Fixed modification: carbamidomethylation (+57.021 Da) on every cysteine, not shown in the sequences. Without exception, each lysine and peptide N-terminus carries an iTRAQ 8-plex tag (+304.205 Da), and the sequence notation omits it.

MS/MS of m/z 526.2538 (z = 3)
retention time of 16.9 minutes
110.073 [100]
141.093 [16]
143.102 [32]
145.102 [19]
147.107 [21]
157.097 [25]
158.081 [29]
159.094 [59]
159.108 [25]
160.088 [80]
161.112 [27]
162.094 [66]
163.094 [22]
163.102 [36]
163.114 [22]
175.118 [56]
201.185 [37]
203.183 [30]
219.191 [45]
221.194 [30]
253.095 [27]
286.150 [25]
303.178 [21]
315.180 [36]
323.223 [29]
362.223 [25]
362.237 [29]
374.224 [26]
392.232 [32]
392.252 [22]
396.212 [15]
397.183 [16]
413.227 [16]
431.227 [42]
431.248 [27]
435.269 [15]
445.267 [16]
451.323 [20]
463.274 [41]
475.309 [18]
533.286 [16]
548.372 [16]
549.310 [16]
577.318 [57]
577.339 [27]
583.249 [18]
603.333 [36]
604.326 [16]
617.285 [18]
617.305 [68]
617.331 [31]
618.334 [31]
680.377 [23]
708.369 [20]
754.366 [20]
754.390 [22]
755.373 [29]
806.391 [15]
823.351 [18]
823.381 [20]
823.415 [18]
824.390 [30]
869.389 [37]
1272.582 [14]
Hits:
1. SANMDHWQQR	0.99
Monoisotopic mass: 1575.7519 Da | Mass error: -7.8 ppm | Bonds covered: 9 of 9 | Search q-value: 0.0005 | Protein's organism: Felis catus | Measured neutral mass: 1575.740 Da | Residues the ladder does not order: none
Fragment matches: [(110.073, "imm(H)"), (159.094, "imm(W)"), (175.118, "y(1)"), (286.150, "y(2)-NH3"), (303.178, "y(2)"), (392.252, "b(1)"), (431.227, "y(3)"), (445.267, "b(2)-H2O"), (463.274, "b(2)"), (577.318, "b(3)"), (617.305, "y(4)"), (708.369, "b(4)"), (754.366, "y(5)"), (823.381, "b(5)"), (869.389, "y(6)")]

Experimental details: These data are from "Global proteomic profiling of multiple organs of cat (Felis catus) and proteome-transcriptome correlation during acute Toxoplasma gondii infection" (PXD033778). Organism: Felis catus. Experimental condition: time: 7 days post-infection. Protease: trypsin. The mass spectrometer used for acquisition was TripleTOF 5600.